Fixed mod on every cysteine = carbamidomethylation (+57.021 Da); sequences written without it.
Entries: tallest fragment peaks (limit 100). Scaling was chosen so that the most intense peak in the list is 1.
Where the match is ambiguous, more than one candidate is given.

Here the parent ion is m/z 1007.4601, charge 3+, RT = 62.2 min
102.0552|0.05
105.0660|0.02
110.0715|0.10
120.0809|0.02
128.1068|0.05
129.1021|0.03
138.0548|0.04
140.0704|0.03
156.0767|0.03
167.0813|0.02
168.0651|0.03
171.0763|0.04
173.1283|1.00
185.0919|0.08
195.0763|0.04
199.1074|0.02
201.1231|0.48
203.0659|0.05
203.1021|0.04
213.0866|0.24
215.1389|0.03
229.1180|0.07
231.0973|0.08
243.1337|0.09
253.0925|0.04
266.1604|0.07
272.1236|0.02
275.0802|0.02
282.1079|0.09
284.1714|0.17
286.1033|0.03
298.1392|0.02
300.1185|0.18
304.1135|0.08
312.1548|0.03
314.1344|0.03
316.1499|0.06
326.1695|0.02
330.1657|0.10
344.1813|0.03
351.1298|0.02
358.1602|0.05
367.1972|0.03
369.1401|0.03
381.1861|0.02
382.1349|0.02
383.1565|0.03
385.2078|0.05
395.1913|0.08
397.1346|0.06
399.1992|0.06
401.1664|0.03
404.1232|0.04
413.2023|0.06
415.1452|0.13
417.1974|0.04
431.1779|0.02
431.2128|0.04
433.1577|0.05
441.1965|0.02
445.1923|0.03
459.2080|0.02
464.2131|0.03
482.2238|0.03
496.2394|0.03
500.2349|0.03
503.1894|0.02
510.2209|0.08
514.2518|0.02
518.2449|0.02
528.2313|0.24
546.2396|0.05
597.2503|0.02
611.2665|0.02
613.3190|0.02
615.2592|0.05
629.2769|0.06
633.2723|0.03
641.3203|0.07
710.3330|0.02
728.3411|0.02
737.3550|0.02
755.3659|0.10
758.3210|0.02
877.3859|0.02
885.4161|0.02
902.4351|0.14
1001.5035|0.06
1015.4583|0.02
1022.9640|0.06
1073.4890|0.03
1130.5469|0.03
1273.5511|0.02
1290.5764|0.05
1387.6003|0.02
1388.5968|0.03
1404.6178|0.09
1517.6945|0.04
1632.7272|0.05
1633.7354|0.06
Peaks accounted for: 284.1714 y2 +HK; 399.1992 y3 +D; 641.3203 y5 +IE; 755.3659 y6 +N; 902.4351 y7 +F; 1001.5035 y8 +V; 1130.5469 y9 +E; 1290.5764 y10 +C; 1404.6178 y11 +N; 1517.6945 y12 +I; 1632.7272 y13 +D; 1022.9640 y17^2+; 201.1231 b2 +SI; 330.1657 b3 +E; 431.2128 b4 +T; 518.2449 b5 +S; 633.2723 b6 +D; 1073.4890 b10; 129.1021 y1-H2O; 266.1604 y2-H2O; 381.1861 y3-H2O; 737.3550 y6-H2O; 885.4161 y7-NH3; 1273.5511 y10-NH3; 1387.6003 y11-NH3; 312.1548 b3-H2O; 413.2023 b4-H2O; 500.2349 b5-H2O; 615.2592 b6-H2O; 728.3411 b7-H2O; 173.1283 a2; 185.0919 internal-PD-CO; 199.1074 internal-TP; 203.0659 internal-SD; 203.1021 internal-ET-CO; 213.0866 internal-PD; 215.1389 internal-IE-CO; 229.1180 internal-DL; 231.0973 internal-ET; 243.1337 internal-IE; 253.0925 internal-DH; 275.0802 internal-NC; 282.1079 internal-PDS-H2O; 286.1033 internal-TSD-H2O; 298.1392 internal-SDL-H2O; 300.1185 internal-PDS; 304.1135 internal-TSD; 314.1344 internal-TPD; 316.1499 internal-SDL; 326.1695 internal-IET-H2O; 344.1813 internal-IET; 358.1602 internal-DLE; 382.1349 internal-EDH; 401.1664 internal-TPDS; 404.1232 internal-NCE; 417.1974 internal-TSDL; 431.1779 internal-DSID; 433.1577 internal-ETSD; 445.1923 internal-SDLE; 459.2080 internal-DLET; 503.1894 internal-DINC; 528.2313 internal-PDSID; 102.0552 imm E; 110.0715 imm H; 120.0809 imm F; 1388.5968 y11-NH3 iso1; 1633.7354 y13 iso1
Ranked matches:
1) SIETSDLETPDSIDINCEVFNIEDHK | very strong, 99%
Mods: only the fixed ones
Chemical formula: C127H198N32O51S
Calculated mass: 3019.3604 Da
Share of listed intensity explained: 81%

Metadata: Sample origin: Mus musculus. The study used heparin affinity proteomics to identify heparin-binding proteins in pancreas and plasma of normal mice and mice with caerulein-induced acute pancreatitis. This dataset covers the heparin-bound fraction of plasma from normal mice and mice with acute pancreatitis. Recorded for this sample: strain: CD1; material: plasma; extract: heparin-bound fraction; health: normal pancreas. Protein digestion was performed with trypsin. Spectra from Q Exactive.